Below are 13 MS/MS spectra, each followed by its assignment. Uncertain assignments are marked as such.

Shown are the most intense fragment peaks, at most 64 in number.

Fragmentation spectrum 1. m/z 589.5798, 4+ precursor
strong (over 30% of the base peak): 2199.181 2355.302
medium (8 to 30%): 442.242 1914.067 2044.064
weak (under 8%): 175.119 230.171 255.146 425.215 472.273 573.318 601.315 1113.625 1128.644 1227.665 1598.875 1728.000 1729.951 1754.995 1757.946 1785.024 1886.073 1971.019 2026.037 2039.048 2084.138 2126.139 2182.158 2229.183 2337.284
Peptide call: [TMT6plex]-GGAGEP[Oxidation]GK[TMT6plex]NGAK[TMT6plex]GEP[Oxidation]GPR (prob. 75%)
Precursor neutral mass: 2354.290 Da
Interpreted peaks: 175.119 (y1), 230.171 (cleaved tag), 255.146 (y2-NH3), 425.215 (y4-NH3), 442.242 (y4), 472.273 (b4), 573.318 (a5), 601.315 (b5), 1113.625 (y9), 1128.644 (b8), 1227.665 (y10), 1728.000 (b12), 1754.995 (y13), 1785.024 (b13), 1886.073 (a14), 1914.067 (b14), 2084.138 (b16), 2355.302 (parent)

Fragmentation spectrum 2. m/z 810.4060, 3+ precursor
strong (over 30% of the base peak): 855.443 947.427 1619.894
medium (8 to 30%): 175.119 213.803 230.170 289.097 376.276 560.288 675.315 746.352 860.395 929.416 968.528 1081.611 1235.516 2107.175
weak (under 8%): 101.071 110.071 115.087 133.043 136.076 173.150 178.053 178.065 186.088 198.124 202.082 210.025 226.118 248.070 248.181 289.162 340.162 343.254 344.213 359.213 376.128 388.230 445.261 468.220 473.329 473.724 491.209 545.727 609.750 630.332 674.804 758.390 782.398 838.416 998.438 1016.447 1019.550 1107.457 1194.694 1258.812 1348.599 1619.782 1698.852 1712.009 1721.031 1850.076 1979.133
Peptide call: [TMT6plex]-NTN[Deamidated]DANSC[Carbamidomethyl]QIIIPQNQVNR (prob. 99%)
Elemental formula: C96[13C]4H166N31[15N]O36S
Precursor mass error: -0.2 ppm
Bonds covered: 17 of 18
Precursor neutral mass: 2428.196 Da
Interpreted peaks: 101.071 (imm(Q)), 133.043 (imm(C(cam))), 175.119 (y1), 186.088 (internal AN), 198.124 (internal PQ-CO), 202.082 (internal NS), 226.118 (internal PQ), 230.170 (cleaved tag), 248.070 (internal SC[Carbamidomethyl]), 289.097 (internal C[Carbamidomethyl]Q), 289.162 (y2), 340.162 (internal PQN), 344.213 (b1), 376.128 (internal SC[Carbamidomethyl]Q), 388.230 (y3), 445.261 (b2), 468.220 (internal PQNQ), 560.288 (b3), 630.332 (y5), 675.315 (b4), 746.352 (b5), 758.390 (y6), 838.416 (y7-NH3), 855.443 (y7), 860.395 (b6), 929.416 (b7-H2O), 947.427 (b7), 968.528 (y8), 1081.611 (y9), 1107.457 (b8), 1194.694 (y10), 1235.516 (b9), 1348.599 (b10)

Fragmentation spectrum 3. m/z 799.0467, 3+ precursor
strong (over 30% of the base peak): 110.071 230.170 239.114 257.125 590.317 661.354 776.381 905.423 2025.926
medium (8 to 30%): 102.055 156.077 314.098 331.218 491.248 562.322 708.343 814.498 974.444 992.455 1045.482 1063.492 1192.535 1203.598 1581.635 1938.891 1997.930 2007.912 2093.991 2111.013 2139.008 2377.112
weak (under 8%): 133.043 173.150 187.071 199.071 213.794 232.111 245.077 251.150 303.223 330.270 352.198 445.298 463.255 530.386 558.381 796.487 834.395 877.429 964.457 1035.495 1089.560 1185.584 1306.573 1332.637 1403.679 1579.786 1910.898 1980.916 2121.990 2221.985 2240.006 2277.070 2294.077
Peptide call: [TMT6plex]-TC[Carbamidomethyl]VADESAENC[Carbamidomethyl]DK[TMT6plex]SLHT (prob. 99%)
Elemental formula: C91[13C]8H161N25[15N]2O37S2
Precursor mass error: -0.6 ppm
Bonds covered: 14 of 16
Precursor neutral mass: 2394.118 Da
Interpreted peaks: 102.055 (y1-H2O), 110.071 (imm(H)), 133.043 (imm(C(cam))), 187.071 (internal AD), 230.170 (cleaved tag), 239.114 (y2-H2O), 245.077 (internal DE), 251.150 (internal LH), 257.125 (y2), 303.223 (a1), 331.218 (b1), 352.198 (y3-H2O), 445.298 (internal K[TMT6plex]S), 463.255 (a2), 491.248 (b2), 558.381 (internal K[TMT6plex]SL), 562.322 (a3), 590.317 (b3), 661.354 (b4), 776.381 (b5), 796.487 (y5-H2O), 814.498 (y5), 877.429 (a6), 905.423 (b6), 964.457 (a7), 974.444 (b7-H2O), 992.455 (b7), 1035.495 (a8), 1045.482 (b8-H2O), 1063.492 (b8), 1089.560 (y7), 1185.584 (y8-H2O), 1192.535 (b9), 1203.598 (y8), 1306.573 (b10), 1332.637 (y9), 1403.679 (y10), 1581.635 (b12), 1910.898 (a13), 1938.891 (b13), 1997.930 (a14), 2007.912 (b14-H2O), 2025.926 (b14), 2111.013 (a15), 2121.990 (b15-NH3), 2139.008 (b15)

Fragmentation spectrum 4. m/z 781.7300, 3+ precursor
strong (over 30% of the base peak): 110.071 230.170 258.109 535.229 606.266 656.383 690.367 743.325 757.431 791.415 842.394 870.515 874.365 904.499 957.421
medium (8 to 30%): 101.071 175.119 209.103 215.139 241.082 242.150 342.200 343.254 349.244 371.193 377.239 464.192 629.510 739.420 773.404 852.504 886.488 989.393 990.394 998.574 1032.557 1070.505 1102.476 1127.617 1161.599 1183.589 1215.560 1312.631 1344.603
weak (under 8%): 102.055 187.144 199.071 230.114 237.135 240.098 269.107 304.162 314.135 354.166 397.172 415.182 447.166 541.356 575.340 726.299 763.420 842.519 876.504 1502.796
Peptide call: [TMT6plex]-LPTDTLQELLDMHAAC[Carbamidomethyl]ER isolated at M+1 (prob. 99%)
Elemental formula: C96[13C]4H165N26[15N]O33S2
Bonds covered: 16 of 17
Precursor neutral mass: 2342.168 Da (M+1 peak)
Interpreted peaks: 101.071 (imm(Q)), 102.055 (imm(E)), 110.071 (imm(H)), 175.119 (y1), 187.144 (internal TL-CO), 209.103 (internal HA), 215.139 (internal TL), 230.114 (internal QE-CO), 230.170 (cleaved tag), 240.098 (internal QE-H2O), 242.150 (internal LQ), 258.109 (internal QE), 269.107 (internal MH), 304.162 (y2), 314.135 (internal PTD), 342.200 (internal LLD), 343.254 (b1), 371.193 (internal LQE), 415.182 (internal PTDT), 447.166 (y3-NH3), 464.192 (y3), 535.229 (y4), 541.356 (b3), 606.266 (y5), 656.383 (b4), 726.299 (y6-NH3), 739.420 (b5-H2O), 743.325 (y6), 757.431 (b5), 842.519 (a6), 852.504 (b6-H2O), 870.515 (b6), 874.365 (y7), 989.393 (y8), 990.394 (y8 M+1), 998.574 (b7), 1102.476 (y9), 1127.617 (b8), 1215.560 (y10), 1344.603 (y11)

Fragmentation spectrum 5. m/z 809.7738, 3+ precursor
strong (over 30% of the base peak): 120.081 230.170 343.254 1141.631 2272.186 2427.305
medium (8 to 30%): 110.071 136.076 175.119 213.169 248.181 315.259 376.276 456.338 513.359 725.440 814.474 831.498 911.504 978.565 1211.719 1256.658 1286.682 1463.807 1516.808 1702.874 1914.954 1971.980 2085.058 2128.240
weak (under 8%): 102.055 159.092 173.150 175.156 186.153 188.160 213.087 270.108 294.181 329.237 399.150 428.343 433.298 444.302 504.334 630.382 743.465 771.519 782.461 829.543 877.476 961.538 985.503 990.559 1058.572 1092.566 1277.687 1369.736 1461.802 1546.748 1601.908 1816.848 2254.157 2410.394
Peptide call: [TMT6plex]-LIGPDGEFLDYFGQNK[TMT6plex]R (prob. 99%)
Elemental formula: C106[13C]8H173N25[15N]2O31
Precursor mass error: -0.2 ppm
Bonds covered: 12 of 16
Precursor neutral mass: 2426.300 Da
Interpreted peaks: 102.055 (imm(E)), 120.081 (imm(F)), 136.076 (imm(Y)), 175.119 (y1), 213.087 (internal PD), 230.170 (cleaved tag), 270.108 (internal GPD), 315.259 (a1), 343.254 (b1), 399.150 (internal PDGE), 428.343 (a2), 456.338 (b2), 513.359 (b3), 725.440 (b5), 782.461 (b6), 814.474 (y5-NH3), 831.498 (y5), 911.504 (b7), 961.538 (y6-NH3), 978.565 (y6), 1058.572 (b8), 1141.631 (y7), 1256.658 (y8), 1286.682 (b10), 1369.736 (y9), 1516.808 (y10), 1702.874 (y12), 1914.954 (y14), 1971.980 (y15), 2085.058 (y16), 2427.305 (parent)

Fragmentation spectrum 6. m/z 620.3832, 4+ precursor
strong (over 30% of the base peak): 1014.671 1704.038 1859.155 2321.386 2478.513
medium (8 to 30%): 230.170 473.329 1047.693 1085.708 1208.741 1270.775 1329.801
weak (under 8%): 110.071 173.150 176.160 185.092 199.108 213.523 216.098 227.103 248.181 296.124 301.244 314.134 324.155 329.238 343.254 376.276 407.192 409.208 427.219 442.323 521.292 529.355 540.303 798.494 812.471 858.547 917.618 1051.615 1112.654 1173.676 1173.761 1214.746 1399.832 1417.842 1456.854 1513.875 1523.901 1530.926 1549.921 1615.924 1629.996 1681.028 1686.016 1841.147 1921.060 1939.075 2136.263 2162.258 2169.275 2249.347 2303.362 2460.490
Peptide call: [TMT6plex]-LVIQDK[TMT6plex]N[Deamidated]K[TMT6plex]YNTPK[TMT6plex] (prob. 65%)
Precursor neutral mass: 2477.504 Da
Interpreted peaks: 230.170 (cleaved tag), 343.254 (b1), 376.276 (y1), 442.323 (b2), 473.329 (y2), 798.494 (b5), 1208.741 (y6), 1270.775 (b7), 1681.028 (y8), 2136.263 (y12), 2478.513 (parent)

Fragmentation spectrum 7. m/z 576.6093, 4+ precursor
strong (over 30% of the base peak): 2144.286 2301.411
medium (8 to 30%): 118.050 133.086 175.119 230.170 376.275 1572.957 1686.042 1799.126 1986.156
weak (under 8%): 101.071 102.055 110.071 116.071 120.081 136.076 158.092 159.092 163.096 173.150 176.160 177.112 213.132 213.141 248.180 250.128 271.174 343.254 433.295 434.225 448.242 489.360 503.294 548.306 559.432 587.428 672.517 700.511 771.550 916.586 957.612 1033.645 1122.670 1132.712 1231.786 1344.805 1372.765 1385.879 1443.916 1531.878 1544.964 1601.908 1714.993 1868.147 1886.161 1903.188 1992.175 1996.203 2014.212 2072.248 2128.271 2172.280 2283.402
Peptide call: [TMT6plex]-K[TMT6plex]LAGEK[TMT6plex]EELLSQIR isolated at M+2 (prob. 99%)
Elemental formula: C94[13C]12H184N23[15N]3O29
Bonds covered: 11 of 13
Precursor neutral mass: 2302.408 Da (M+2 peak)
Interpreted peaks: 101.071 (imm(Q)), 102.055 (imm(E)), 158.092 (y1-NH3), 175.119 (y1), 230.170 (cleaved tag), 271.174 (y2-NH3), 503.294 (y4), 559.432 (a1), 587.428 (b1), 672.517 (a2), 700.511 (b2), 771.550 (b3), 957.612 (b5), 1344.805 (y9), 1443.916 (b7), 1544.964 (a8), 1572.957 (b8), 1601.908 (y12), 1686.042 (b9), 1714.993 (y13), 1799.126 (b10), 1868.147 (b11-H2O), 1886.161 (b11), 1996.203 (b12-H2O), 2014.212 (b12), 2301.411 (parent)

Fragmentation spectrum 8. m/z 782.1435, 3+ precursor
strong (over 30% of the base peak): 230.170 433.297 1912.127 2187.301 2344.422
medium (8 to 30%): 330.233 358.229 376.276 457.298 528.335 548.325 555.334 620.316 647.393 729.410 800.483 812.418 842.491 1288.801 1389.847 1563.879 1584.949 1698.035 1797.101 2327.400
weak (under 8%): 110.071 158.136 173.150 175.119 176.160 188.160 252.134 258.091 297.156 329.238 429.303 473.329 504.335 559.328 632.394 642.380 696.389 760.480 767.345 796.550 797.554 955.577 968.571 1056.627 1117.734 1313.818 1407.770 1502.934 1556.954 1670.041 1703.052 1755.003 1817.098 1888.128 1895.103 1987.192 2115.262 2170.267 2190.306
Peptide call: [TMT6plex]-QVANSIITGNK[TMT6plex]IVN[Deamidated]GK[TMT6plex] (prob. 99%)
Elemental formula: C95[13C]12H185N24[15N]3O30
Precursor mass error: -0.3 ppm
Bonds covered: 14 of 15
Precursor neutral mass: 2343.409 Da
Interpreted peaks: 230.170 (cleaved tag), 330.233 (a1), 358.229 (b1), 376.276 (y1), 429.303 (a2), 433.297 (y2), 457.298 (b2), 528.335 (b3), 548.325 (y3), 642.380 (b4), 647.393 (y4), 729.410 (b5), 760.480 (y5), 842.491 (b6), 955.577 (b7), 1056.627 (b8), 1117.734 (y6), 1288.801 (y8), 1389.847 (y9), 1502.934 (y10), 1556.954 (a11), 1584.949 (b11), 1670.041 (a12), 1698.035 (b12), 1703.052 (y12), 1797.101 (b13), 1817.098 (y13), 1888.128 (y14), 1895.103 (b14-NH3), 1912.127 (b14), 1987.192 (y15), 2344.422 (parent)

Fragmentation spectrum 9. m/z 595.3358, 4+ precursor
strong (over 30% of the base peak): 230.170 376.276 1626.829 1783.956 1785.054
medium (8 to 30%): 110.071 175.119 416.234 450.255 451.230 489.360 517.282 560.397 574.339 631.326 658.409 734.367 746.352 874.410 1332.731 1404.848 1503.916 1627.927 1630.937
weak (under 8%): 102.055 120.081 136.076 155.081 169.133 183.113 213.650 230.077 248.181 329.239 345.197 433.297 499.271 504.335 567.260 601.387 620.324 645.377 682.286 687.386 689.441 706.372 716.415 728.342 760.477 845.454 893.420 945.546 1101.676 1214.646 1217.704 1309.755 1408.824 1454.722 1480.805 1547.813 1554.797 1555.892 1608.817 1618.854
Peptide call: [TMT6plex]-DATNDQVTK[TMT6plex]DAAEAIK[TMT6plex] isolated at M+1 (prob. 99%)
Elemental formula: C93[13C]12H176N23[15N]3O35
Bonds covered: 12 of 15
Precursor neutral mass: 2377.314 Da (M+1 peak)
Interpreted peaks: 102.055 (imm(E)), 230.170 (cleaved tag), 345.197 (b1), 376.276 (y1), 416.234 (b2), 489.360 (y2), 499.271 (b3-H2O), 517.282 (b3), 560.397 (y3), 574.339 (internal TK[TMT6plex]D), 631.326 (b4), 645.377 (internal TK[TMT6plex]DA), 689.441 (y4), 728.342 (b5-H2O), 746.352 (b5), 760.477 (y5), 874.410 (b6), 1404.848 (y9), 1503.916 (y10)

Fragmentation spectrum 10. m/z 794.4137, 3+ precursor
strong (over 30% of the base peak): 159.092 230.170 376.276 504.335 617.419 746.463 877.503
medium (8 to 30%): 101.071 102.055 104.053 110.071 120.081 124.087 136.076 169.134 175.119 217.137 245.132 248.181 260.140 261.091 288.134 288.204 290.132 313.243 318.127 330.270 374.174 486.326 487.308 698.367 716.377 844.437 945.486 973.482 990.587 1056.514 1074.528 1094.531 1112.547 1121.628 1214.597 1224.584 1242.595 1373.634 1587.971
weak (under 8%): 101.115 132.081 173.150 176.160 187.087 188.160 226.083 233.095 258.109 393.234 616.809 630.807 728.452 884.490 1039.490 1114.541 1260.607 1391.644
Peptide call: ENDK[TMT6plex]QETWMLMELQK[TMT6plex] (prob. 99%)
Elemental formula: C98[13C]8H171N23[15N]2O32S2
Precursor mass error: +0.8 ppm
Bonds covered: 11 of 14
Precursor neutral mass: 2380.219 Da
Interpreted peaks: 101.071 (imm(Q)), 102.055 (a1), 104.053 (imm(M)), 159.092 (imm(W)), 217.137 (internal ML-CO), 226.083 (b2-H2O), 230.170 (cleaved tag), 233.095 (internal ME-CO), 245.132 (internal ML), 258.109 (internal QE), 260.140 (internal TW-CO), 261.091 (internal ME), 288.134 (internal TW), 290.132 (internal WM-CO), 318.127 (internal WM), 374.174 (internal LME), 376.276 (y1), 486.326 (y2-H2O), 487.308 (y2-NH3), 504.335 (y2), 617.419 (y3), 630.807 (b8^2), 698.367 (b4-H2O), 716.377 (b4), 728.452 (y4-H2O), 746.463 (y4), 844.437 (b5), 877.503 (y5), 945.486 (a6), 973.482 (b6), 990.587 (y6), 1056.514 (b7-H2O), 1074.528 (b7), 1121.628 (y7), 1242.595 (b8-H2O), 1260.607 (b8), 1373.634 (b9-H2O), 1391.644 (b9)

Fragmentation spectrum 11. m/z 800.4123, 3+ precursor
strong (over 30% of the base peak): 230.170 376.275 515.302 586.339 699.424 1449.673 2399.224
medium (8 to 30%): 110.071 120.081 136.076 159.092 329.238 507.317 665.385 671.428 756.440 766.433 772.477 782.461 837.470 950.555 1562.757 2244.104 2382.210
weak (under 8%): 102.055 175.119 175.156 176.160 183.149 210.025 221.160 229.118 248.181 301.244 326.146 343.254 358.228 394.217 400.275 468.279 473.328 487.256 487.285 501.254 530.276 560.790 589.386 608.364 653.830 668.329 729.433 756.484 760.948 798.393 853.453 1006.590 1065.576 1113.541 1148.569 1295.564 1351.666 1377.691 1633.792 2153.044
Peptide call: [TMT6plex]-QGDREWFWDLATGTMK[TMT6plex] (prob. 99%)
Elemental formula: C103[13C]8H165N25[15N]2O30S
Precursor mass error: +0.2 ppm
Bonds covered: 12 of 15
Precursor neutral mass: 2398.215 Da
Interpreted peaks: 102.055 (imm(E)), 120.081 (imm(F)), 159.092 (imm(W)), 230.170 (cleaved tag), 358.228 (b1), 376.275 (y1), 501.254 (b6^2), 507.317 (y2), 530.276 (b3), 608.364 (y3), 665.385 (y4), 766.433 (y5), 798.393 (b5-NH3), 837.470 (y6), 950.555 (y7), 1065.576 (y8), 1148.569 (b7), 1449.673 (b9), 1562.757 (b10), 1633.792 (b11), 2399.224 (parent)

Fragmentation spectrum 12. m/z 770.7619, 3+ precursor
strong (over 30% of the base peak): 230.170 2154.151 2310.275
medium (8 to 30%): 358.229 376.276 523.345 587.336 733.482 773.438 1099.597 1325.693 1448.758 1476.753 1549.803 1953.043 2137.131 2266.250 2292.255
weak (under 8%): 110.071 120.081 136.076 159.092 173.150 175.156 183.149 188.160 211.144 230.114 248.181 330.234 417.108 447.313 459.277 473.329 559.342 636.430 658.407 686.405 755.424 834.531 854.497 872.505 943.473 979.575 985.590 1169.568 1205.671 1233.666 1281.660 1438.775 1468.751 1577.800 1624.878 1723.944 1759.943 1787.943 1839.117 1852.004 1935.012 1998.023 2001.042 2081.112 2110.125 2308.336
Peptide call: [TMT6plex]-QTQVSVLPEGGETPLFK[TMT6plex] with a sodium ion in place of a proton (+21.982 Da) (unlocalised) (prob. 90%)
Precursor neutral mass: 2309.264 Da
Interpreted peaks: 120.081 (imm(F)), 230.170 (cleaved tag), 330.234 (a1), 358.229 (b1), 376.276 (y1), 459.277 (b2), 523.345 (y2), 559.342 (a3), 587.336 (b3), 636.430 (y3), 658.407 (a4), 686.405 (b4), 733.482 (y4), 755.424 (b5-H2O), 773.438 (b5), 834.531 (y5), 854.497 (b6-H2O), 872.505 (b6), 985.590 (b7), 1205.671 (a9), 1233.666 (b9), 1325.693 (y10), 1438.775 (y11), 1448.758 (a12), 1476.753 (b12), 1549.803 (a13), 1577.800 (b13), 1624.878 (y13), 1723.944 (y14), 1759.943 (a15), 1787.943 (b15), 1852.004 (y15), 1935.012 (b16), 1953.043 (y16), 2310.275 (parent)

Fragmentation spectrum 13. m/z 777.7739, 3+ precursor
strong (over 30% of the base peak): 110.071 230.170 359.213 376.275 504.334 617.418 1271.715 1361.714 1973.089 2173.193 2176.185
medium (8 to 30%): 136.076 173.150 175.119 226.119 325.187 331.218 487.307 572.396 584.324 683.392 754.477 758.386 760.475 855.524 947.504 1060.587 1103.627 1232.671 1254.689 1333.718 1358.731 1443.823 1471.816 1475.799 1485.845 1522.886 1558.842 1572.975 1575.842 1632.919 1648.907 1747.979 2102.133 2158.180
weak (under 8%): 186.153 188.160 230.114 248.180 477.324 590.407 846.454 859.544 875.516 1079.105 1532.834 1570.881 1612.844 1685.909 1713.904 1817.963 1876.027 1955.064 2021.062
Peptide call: [TMT6plex]-C[Carbamidomethyl]K[TMT6plex]QVEEELTHLQK[TMT6plex] isolated at M+2 (prob. 90%)
Elemental formula: C93[13C]12H176N23[15N]3O30S
Bonds covered: 9 of 12
Precursor neutral mass: 2330.300 Da (M+2 peak)
Interpreted peaks: 110.071 (imm(H)), 230.170 (cleaved tag), 376.275 (y1), 487.307 (y2-NH3), 504.334 (y2), 617.418 (y3), 754.477 (y4), 855.524 (y5), 875.516 (b3), 1103.627 (b5), 1232.671 (b6), 1333.718 (a7), 1361.714 (b7), 1575.842 (b9)
Probably mixed in: [TMT6plex]-EPQVYTLPPSRDELTK[TMT6plex] (3+), giving 477.324 (y2), 584.324 (b3), 590.407 (y3), 683.392 (b4), 846.454 (b5), 947.504 (b6), 1060.587 (b7), 1254.689 (b9), 1271.715 (y9), 1485.845 (y11), 1612.844 (b12), 1648.907 (y12), 1747.979 (y13), 1876.027 (y14), 1973.089 (y15)

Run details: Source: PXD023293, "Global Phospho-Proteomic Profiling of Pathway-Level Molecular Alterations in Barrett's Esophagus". Organism of origin: Homo sapiens. The enzyme used for digestion was trypsin. The experiment used Q Exactive HF-X as its mass spectrometer. These are deconvoluted peaks, so an ion of higher charge, the precursor included, can appear at its 1+ m/z.